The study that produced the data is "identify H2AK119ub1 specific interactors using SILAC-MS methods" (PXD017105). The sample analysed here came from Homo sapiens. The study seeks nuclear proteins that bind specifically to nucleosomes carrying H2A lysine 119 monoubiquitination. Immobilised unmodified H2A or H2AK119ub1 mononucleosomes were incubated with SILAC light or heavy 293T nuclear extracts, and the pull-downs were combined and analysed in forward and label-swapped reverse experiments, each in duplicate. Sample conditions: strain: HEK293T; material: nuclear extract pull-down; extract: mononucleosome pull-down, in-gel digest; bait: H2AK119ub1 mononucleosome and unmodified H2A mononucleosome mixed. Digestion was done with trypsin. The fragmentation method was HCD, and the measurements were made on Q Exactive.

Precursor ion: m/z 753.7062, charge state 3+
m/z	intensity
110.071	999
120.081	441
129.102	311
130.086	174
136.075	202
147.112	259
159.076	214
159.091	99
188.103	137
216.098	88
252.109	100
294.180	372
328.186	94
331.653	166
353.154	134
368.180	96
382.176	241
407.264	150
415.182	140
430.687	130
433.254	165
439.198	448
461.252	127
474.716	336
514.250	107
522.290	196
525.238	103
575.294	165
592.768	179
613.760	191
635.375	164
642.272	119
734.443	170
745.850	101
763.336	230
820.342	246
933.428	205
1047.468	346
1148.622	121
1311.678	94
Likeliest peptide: NTHATTHNAYD(+57.02)LEVIDIFK, 0.40 / NTHATTHNAYDLE(+57.02)VIDIFK, 0.30
Fragment annotation (top candidate):
* 110.07 = Imm-H
* 120.08 = Imm-F
* 129.10 = y1-H2O+
* 130.09 = y1-NH3+
* 136.08 = Imm-Y
* 147.11 = y1+
* 188.10 = a2+
* 216.10 = b2+
* 252.11 = int(HN)
* 294.18 = y2+
* 328.19 = int(VID)
* 353.15 = b3+
* 382.18 = b7++
* 407.26 = y3+
* 415.18 = int(D(+57.02)LE)
* 430.69 = b8-NH3++
* 439.20 = b8++
* 474.72 = b9++
* 514.25 = int(D(+57.02)LEV)
* 522.29 = y4+
* 525.24 = b5+
* 635.38 = y5+
* 642.27 = b11++
* 734.44 = y6+
* 1148.62 = y9+
* 1311.68 = y10+